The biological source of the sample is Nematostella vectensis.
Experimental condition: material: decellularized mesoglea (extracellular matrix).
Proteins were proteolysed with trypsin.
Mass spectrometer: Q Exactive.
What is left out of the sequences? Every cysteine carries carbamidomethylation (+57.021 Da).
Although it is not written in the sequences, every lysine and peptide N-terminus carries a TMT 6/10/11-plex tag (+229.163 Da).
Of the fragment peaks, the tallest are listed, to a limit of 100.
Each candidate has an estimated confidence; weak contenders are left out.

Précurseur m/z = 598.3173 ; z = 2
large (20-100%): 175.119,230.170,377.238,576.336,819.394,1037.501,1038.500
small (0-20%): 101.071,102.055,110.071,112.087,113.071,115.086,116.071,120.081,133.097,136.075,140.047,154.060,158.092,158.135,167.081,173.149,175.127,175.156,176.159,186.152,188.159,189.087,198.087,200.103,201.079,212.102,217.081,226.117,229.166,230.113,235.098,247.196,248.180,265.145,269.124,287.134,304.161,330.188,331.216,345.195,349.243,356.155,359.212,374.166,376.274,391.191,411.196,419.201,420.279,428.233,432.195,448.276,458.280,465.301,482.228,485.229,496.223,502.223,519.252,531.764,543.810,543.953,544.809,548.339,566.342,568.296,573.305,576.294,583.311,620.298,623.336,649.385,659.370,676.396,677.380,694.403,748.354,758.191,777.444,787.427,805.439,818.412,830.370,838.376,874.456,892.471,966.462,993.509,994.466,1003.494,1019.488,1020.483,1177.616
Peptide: FAQTQSER 0.99
Modifications: only the fixed ones
Chemical formula: C48[13C]4H83N14[15N]O17
Taxon: Nematostella vectensis
Fragment matches: 175.119 = y1 | 304.161 = y2 | 391.191 = y3 | 519.252 = y4 | 620.298 = y5 | 748.354 = y6 | 819.394 = y7 | 377.238 = b1 | 448.276 = b2 | 576.336 = b3 | 677.380 = b4 | 805.439 = b5 | 892.471 = b6 | 158.092 = y1-NH3 | 287.134 = y2-NH3 | 374.166 = y3-NH3 | 502.223 = y4-NH3 | 659.370 = b4-H2O | 787.427 = b5-H2O | 874.456 = b6-H2O | 1003.494 = b7-H2O | 349.243 = a1 | 420.279 = a2 | 548.339 = a3 | 649.385 = a4 | 777.444 = a5 | 101.071 = Imm-Q | 102.055 = Imm-E | 112.087 = Imm-R-NH3 | 120.081 = Imm-F | 230.170 = whole tag